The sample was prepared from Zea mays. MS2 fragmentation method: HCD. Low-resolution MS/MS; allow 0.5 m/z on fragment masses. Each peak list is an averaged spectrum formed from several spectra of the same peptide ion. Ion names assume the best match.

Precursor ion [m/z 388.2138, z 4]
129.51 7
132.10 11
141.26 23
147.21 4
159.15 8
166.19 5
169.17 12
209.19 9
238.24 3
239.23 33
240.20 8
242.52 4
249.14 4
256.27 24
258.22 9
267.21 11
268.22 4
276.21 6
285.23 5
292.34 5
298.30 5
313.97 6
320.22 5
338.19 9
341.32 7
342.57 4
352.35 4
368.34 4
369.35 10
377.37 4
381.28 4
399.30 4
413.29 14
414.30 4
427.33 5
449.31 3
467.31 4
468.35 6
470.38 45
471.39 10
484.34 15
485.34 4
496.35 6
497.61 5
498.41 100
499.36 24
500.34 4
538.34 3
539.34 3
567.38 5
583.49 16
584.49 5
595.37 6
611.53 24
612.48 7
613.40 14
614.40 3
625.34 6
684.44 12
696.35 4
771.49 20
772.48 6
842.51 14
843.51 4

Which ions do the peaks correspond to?
147.21: y1 +K, 276.21: y2 +E, 413.29: y3 +H, 484.34: y4 +A, 613.40: y5 +E, 684.44: y6 +A, 771.49: y7 +S, 842.51: y8 +A, 470.38: y9++ +P, 256.27: b2 +VR, 369.35: b3 +L, 498.41: b4 +E, 611.53: b5 +L, 467.31: y4-NH3, 595.37: y5-H2O, 238.24: b2-H2O, 239.23: b2-NH3, 352.35: b3-NH3, 341.32: a3, 583.49: a5, 258.22: y2-H2O or y7+++, 414.30: y3 isotope, 485.34: y4 isotope, 499.36: b4 isotope, 612.48: b5 isotope, 614.40: y5 isotope, 772.48: y7 isotope, 843.51: y8 isotope

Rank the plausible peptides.
VRLELPASAEAHEK [secure]

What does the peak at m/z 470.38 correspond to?
It is y9++ at m/z 470.38: the last 9 residues (PASAEAHEK), charge 2+.

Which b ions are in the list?
b2, b3, b4 and b5.

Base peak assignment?
At m/z 498.41: b4, corresponding to the first 4 residues (VRLE), charge 1+.

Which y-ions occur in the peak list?
y1, y2, y3, y4, y5, y6, y7, y8 and y9.